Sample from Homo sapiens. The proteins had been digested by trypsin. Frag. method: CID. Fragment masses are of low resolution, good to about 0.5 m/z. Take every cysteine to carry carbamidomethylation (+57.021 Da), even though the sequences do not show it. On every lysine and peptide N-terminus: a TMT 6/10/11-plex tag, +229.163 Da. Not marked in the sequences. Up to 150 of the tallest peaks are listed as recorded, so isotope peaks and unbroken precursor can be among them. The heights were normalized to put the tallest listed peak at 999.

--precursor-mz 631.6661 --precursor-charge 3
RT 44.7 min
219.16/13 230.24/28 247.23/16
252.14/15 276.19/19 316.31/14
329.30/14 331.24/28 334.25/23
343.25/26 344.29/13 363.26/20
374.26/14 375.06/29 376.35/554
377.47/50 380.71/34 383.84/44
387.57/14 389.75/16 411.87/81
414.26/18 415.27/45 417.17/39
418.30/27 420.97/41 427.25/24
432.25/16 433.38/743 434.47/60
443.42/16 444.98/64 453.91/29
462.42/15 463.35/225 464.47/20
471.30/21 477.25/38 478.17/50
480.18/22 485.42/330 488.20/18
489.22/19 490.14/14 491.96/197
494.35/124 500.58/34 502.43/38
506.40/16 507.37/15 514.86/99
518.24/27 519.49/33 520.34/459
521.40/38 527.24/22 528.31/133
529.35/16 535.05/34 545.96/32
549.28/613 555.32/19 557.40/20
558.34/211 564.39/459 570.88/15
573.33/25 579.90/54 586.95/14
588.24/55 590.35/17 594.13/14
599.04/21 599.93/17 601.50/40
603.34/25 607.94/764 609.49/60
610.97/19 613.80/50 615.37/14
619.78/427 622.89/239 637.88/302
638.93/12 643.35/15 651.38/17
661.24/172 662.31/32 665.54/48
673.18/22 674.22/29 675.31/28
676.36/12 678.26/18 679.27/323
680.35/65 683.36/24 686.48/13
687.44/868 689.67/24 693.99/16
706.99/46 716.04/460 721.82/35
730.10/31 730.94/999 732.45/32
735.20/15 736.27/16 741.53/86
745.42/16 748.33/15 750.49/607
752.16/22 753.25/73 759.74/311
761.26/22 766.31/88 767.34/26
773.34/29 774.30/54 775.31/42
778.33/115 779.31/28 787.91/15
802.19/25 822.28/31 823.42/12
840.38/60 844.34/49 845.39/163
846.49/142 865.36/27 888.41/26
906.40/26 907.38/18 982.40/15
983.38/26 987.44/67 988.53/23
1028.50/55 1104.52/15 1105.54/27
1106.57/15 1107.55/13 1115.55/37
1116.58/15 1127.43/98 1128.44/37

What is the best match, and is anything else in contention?
1) VSSSCDYVFVSGK	0.99

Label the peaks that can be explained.
376.35 = y1 | 520.34 = y3 | 766.31 = y5 | 750.49 = b5 | 1127.43 = b8 | 564.39 = b8²⁺ | 637.88 = b9²⁺ | 687.44 = b10²⁺ | 730.94 = b11²⁺ | 759.74 = b12²⁺ | 485.42 = b3-H2O | 433.38 = y2 or y6²⁺ | 514.86 = y7²⁺ or b7²⁺ | 377.47 = y1 M+1 | 521.40 = y3 M+1 | 767.34 = y5 M+1 | 1128.44 = b8 M+1